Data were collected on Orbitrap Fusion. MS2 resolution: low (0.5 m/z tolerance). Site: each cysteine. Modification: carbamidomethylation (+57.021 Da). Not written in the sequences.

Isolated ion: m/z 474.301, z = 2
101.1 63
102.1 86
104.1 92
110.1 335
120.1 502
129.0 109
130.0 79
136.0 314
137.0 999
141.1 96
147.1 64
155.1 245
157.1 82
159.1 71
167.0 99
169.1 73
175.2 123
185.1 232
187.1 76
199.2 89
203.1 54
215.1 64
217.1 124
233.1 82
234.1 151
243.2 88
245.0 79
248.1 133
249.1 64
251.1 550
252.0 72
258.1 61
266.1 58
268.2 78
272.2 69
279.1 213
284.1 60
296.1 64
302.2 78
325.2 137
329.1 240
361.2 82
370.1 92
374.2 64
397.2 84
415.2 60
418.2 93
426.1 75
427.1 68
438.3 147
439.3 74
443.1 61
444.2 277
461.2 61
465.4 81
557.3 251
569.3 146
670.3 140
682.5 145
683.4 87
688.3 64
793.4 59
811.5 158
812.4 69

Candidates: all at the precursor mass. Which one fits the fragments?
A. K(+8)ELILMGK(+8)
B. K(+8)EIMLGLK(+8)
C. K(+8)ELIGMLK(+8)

B

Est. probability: 99%
Peak annotations: y1 (155.1), y2 (268.2), y3 (325.2), y4 (438.3), y5 (569.3), y6 (682.5), y7 (811.5), b2 (266.1), y1-H2O (137.0), b2-H2O (248.1), b3-H2O (361.2), b7 2+ or y7-H2O 2+ (397.2), precursor-H2O 2+ (465.4), Imm-M (104.1), y7 13C (812.4)